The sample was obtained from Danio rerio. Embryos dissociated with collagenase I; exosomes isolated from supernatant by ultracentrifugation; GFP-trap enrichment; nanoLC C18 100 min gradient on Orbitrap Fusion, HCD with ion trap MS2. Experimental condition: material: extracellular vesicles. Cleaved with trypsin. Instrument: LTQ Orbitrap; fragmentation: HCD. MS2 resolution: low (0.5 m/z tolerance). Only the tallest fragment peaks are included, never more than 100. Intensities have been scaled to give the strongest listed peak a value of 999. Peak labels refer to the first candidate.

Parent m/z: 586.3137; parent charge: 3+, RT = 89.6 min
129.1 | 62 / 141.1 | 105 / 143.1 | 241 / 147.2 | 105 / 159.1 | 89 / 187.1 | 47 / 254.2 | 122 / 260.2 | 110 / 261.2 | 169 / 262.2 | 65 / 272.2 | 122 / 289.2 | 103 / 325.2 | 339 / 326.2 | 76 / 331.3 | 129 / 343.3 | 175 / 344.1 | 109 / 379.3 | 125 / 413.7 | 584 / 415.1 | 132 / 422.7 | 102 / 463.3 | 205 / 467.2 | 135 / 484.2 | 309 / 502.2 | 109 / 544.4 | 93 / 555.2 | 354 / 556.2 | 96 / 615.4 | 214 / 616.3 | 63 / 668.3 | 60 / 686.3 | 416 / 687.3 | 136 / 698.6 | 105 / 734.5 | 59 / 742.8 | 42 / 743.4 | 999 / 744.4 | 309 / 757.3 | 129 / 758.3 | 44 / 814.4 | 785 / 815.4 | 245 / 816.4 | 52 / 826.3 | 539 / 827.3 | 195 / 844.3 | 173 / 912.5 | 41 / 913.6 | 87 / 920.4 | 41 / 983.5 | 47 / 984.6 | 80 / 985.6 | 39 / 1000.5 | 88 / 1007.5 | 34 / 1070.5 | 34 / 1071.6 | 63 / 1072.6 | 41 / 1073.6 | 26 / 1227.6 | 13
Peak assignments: 743.4 [y8], 814.4 [y9], 826.3 [b8-H2O], 686.3 [b6 or y7], 555.2 [b5], 325.2 [b3-H2O], 744.4 [y8 iso1], 815.4 [y9 iso1], 143.1 [a1], 615.4 [y6], 463.3 [b9-H2O++], 827.3 [b8-H2O iso1], 343.3 [b3], 844.3 [b8], 331.3 [y3], 757.3 [b7], 379.3 [b7++], 272.2 [b2], 254.2 [b2-H2O], 260.2 [y2], 147.2 [y1], 422.7 [b8++], 556.2 [b5 iso1], 544.4 [y5], 1000.5 [y11], 913.6 [y10], 616.3 [y6 iso1], 129.1 [y1-H2O], 668.3 [b6-H2O], 734.5 [y16-H2O++], 983.5 [y11-NH3], 758.3 [b7 iso1]
Call: [Carbamidomethyl]-ITAPDMASVAGAANVAIK
Est. probability: 70%
Close rivals: something else (prob. 30%)